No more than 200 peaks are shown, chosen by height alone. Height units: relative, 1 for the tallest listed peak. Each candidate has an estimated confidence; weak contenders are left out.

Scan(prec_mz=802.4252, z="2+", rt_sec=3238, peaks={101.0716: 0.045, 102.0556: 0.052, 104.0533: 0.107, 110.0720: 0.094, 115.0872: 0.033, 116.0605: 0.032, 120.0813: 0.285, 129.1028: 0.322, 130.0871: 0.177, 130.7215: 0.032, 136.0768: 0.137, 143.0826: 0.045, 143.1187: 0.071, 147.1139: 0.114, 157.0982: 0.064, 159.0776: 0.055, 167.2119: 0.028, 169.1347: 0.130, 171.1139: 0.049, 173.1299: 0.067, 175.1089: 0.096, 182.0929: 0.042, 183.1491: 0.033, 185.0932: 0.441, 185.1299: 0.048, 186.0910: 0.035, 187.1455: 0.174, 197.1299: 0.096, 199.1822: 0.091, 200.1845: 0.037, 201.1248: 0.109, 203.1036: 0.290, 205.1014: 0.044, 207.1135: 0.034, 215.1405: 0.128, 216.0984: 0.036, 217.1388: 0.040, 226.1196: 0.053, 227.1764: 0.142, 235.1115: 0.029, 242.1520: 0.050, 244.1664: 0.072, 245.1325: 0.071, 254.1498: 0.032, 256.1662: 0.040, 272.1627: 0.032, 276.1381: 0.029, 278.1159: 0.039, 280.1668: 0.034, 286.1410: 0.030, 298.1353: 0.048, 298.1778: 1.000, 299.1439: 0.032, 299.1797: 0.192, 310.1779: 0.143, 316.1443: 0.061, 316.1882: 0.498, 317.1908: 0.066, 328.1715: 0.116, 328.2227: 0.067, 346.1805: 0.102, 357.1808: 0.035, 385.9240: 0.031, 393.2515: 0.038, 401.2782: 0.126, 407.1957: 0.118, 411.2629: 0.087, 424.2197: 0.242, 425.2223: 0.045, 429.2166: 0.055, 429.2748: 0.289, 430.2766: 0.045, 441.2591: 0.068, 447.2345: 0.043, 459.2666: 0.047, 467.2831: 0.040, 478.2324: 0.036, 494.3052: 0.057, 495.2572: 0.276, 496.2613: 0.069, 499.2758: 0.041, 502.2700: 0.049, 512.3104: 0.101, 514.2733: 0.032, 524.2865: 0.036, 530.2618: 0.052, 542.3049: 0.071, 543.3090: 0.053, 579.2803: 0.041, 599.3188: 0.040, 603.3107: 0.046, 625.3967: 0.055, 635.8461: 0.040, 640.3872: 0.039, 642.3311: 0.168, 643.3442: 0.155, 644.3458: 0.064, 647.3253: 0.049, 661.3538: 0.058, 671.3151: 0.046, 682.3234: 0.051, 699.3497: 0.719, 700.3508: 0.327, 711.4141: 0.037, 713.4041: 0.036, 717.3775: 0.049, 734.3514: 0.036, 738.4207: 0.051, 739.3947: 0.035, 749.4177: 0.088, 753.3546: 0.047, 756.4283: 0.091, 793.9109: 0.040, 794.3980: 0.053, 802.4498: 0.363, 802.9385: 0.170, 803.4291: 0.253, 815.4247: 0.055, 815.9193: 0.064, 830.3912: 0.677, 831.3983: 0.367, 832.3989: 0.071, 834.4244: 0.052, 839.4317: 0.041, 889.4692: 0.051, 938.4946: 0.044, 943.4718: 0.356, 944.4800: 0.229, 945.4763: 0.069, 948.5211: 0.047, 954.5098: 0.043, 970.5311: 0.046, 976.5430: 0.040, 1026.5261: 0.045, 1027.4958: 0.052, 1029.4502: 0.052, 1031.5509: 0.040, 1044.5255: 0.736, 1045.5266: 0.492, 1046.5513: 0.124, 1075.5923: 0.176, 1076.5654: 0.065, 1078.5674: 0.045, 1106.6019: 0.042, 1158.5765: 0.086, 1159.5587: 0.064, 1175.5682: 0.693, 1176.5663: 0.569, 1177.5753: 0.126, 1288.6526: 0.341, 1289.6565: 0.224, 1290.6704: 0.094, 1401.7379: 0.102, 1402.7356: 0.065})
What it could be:
#1 TTLLMTLMGFANYK - 90%
Modifications: none | Error: +13.0 ppm | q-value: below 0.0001 | Taxon: Nitratidesulfovibrio vulgaris | Precursor neutral mass: 1602.836 Da
Annotated peaks: 147.11 y1 | 310.18 y2 | 424.22 y3 | 495.26 y4 | 642.33 y5 | 699.35 y6 | 830.39 y7 | 943.47 y8 | 1044.53 y9 | 1175.57 y10 | 1288.65 y11 | 1401.74 y12 | 203.10 b2 | 316.19 b3 | 429.27 b4 | 661.35 b6 | 129.10 y1-H2O | 130.09 y1-NH3 | 407.20 y3-NH3 | 478.23 y4-NH3 | 682.32 y6-NH3 | 1026.53 y9-H2O | 1027.50 y9-NH3 | 579.28 y10-H2O²⁺ | 185.09 b2-H2O | 298.18 b3-H2O | 411.26 b4-H2O | 542.30 b5-H2O | 643.34 b6-H2O | 756.43 b7-H2O | 175.11 a2 | 401.28 a4 | 793.91 prec-NH3²⁺ | 187.15 int(TL-CO) | 197.13 int(TL-H2O) | 199.18 int(LL-CO) | 215.14 int(TL) | 217.14 int(LM-CO) | 227.18 int(LL) | 245.13 int(LM) | 276.14 int(GFA) | 278.12 int(NY) | 328.17 int(LMT-H2O) | 328.22 int(TLL) | 346.18 int(LMT) | 459.27 int(TLLM) | 104.05 imm. M | 120.08 imm. F | 136.08 imm. Y | 299.18 b3-H2O isotope | 317.19 b3 isotope | 425.22 y3 isotope | 430.28 b4 isotope | 496.26 y4 isotope | 543.31 b5-H2O isotope | 644.35 b6-H2O isotope | 700.35 y6 isotope | 831.40 y7 isotope | 832.40 y7 2nd isotope | 944.48 y8 isotope | 945.48 y8 2nd isotope | 1045.53 y9 isotope | 1176.57 y10 isotope | 1177.58 y10 2nd isotope | 1289.66 y11 isotope | 1290.67 y11 2nd isotope | 1402.74 y12 isotope

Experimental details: The study's record names Nitratidesulfovibrio vulgaris str. Hildenborough and Methanococcus maripaludis S2. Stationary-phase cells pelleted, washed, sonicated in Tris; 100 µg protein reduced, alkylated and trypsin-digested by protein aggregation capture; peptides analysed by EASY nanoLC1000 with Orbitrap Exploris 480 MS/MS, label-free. The sample: material: whole cells; medium: CCMA medium, anaerobic, 37 °C; time: stationary phase. Protease used: trypsin. How were the spectra acquired? On Orbitrap Exploris 480, using HCD.